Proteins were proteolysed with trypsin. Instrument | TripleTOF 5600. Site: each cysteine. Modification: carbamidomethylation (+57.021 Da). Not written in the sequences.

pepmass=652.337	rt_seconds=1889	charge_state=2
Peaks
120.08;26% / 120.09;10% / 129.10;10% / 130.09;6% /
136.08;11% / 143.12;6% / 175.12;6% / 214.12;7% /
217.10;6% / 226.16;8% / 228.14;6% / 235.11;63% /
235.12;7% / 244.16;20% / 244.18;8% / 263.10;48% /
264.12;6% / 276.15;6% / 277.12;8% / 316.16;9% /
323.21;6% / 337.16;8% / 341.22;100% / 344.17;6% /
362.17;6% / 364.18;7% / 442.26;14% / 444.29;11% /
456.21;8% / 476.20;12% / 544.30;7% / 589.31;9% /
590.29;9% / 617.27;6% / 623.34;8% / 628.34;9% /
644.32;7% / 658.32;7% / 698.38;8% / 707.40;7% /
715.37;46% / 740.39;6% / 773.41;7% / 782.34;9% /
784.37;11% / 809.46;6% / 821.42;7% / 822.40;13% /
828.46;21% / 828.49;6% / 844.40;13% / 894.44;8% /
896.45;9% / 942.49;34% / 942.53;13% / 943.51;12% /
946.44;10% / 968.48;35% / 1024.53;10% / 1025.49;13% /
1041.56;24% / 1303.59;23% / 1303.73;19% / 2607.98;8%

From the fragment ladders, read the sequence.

The 2+ precursor at m/z 652.337 corresponds to a neutral mass of 1302.659 Da.

y ions: C-terminus first, starting mass water plus a proton (19.018):
y2 244.16: +225.14 = maybe K + P; order not shown
y3 341.22: +97.06 = P
y4 442.26: +101.04 = T
y5 628.34: +186.08 = W
y6 715.37: +87.03 = S
y7 828.46: +113.09 = L/I
y8 942.49: +114.03 = N
y9 1041.56: +99.07 = V
Spacing between the final y ion and MH+: 262.11 = maybe D + F; order not shown

b-ion ladder, read starting at the N-terminus, from a single proton (1.007):
b2 263.10: +262.09 = maybe D + F, or M + M; order not shown
b3 362.17: +99.07 = V
b4 476.20: +114.03 = N

Together the steps give [262.09]VNLSWTP[225.14], with each open stretch written as its mass. Leu and Ile weigh the same, so both are written L.

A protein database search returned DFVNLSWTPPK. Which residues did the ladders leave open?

DF weighs 262.095, for the gap of 262.09.
PK weighs 225.148, for the gap of 225.14.
Peptide mass: 1302.661 Da (calculated).

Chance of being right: 0.99
Marked peaks:
120.08  immonium F
129.10  y1-18
226.16  y2-18
235.11  a2
244.16  y2
263.10  b2
341.22  y3
362.17  b3
442.26  y4
476.20  b4
628.34  y5
658.32  b6-18
715.37  y6
828.46  y7
844.40  b7-18
942.49  y8
946.44  b8-17
1024.53  y9-17
1041.56  y9